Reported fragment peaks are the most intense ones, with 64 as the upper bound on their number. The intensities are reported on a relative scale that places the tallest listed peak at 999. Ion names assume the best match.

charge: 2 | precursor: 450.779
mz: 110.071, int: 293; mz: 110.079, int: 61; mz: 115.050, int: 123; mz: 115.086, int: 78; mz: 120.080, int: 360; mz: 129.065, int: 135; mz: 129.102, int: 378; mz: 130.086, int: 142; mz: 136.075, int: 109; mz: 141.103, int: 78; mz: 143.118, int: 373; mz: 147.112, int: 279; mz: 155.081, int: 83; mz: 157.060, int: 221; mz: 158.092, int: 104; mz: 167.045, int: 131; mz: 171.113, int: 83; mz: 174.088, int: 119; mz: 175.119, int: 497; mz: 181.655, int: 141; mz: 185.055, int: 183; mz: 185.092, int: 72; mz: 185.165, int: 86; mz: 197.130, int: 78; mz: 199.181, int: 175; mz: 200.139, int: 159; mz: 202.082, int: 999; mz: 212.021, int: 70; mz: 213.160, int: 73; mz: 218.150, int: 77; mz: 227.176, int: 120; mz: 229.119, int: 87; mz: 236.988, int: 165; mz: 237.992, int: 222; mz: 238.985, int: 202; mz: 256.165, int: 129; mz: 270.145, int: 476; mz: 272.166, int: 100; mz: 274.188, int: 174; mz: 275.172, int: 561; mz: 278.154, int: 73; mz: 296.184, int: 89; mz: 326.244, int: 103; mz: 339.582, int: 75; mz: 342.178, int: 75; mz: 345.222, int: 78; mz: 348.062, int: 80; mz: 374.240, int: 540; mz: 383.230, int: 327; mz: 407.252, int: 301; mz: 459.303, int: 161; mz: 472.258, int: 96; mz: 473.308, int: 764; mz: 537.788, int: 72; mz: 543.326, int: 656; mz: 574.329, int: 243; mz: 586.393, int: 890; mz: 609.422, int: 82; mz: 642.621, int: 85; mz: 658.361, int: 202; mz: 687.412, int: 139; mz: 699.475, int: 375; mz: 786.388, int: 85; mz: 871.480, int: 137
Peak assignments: y1 at 147.112 | y2 at 218.150 | y3 at 275.172 | y4 at 374.240 | y5 at 473.308 | y6 at 586.393 | y7 at 699.475 | b2 at 202.082 | y1-H2O at 129.102 | y1-NH3 at 130.086 | y2-H2O at 200.139 | b2-NH3 at 185.055 | a2 at 174.088 | VVG internal at 256.165 | IIV internal at 326.244
Proposed peptides: {"SNIIVVGAK": "firm, 99%"}
PTMs: none
Elemental formula: C40H73N11O12
Share of listed intensity explained: 42%
Protein match: ESX conserved component EccC2. ESX-2 type VII secretion system protein. Possible membrane protein (eccC2, O05450)
Protein's organism: Mycobacterium tuberculosis
Observed mass: 899.543 Da

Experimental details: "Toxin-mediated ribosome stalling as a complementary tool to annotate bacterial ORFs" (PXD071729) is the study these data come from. Taxonomy: Mycobacterium tuberculosis H37Rv. Digested with trypsin. Instrument: Orbitrap Eclipse.